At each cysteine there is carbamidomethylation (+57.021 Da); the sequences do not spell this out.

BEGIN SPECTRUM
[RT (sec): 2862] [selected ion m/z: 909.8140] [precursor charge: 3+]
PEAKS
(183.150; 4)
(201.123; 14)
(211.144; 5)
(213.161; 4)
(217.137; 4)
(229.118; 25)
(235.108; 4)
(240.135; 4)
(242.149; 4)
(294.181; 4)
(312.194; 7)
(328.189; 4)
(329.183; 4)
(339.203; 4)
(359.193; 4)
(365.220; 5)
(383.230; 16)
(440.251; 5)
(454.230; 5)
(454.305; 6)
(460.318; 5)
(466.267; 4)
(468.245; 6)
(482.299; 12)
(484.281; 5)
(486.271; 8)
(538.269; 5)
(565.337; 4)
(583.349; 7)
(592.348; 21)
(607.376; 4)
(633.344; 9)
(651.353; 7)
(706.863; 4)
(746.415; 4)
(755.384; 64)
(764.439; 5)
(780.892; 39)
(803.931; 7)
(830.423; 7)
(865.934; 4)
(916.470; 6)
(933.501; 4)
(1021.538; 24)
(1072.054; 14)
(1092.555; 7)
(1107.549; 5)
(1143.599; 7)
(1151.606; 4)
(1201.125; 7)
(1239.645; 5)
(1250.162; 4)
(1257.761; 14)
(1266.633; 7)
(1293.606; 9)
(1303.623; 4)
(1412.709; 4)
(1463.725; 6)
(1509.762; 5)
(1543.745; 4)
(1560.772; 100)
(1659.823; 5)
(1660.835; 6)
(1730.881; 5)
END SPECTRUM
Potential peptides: no peptide assigned

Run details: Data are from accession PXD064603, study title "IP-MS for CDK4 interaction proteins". Source species: Homo sapiens. Sample details: strain: HEK-293T; material: cells; genotype: Flag empty vector; treatment: anti-Flag immunoprecipitation; time: 48 h after transfection; extract: Flag M2-agarose pull-down, SDS-PAGE. For digestion, trypsin was used. Mass spectrometer: Orbitrap Fusion Lumos. Fragmentation method: HCD.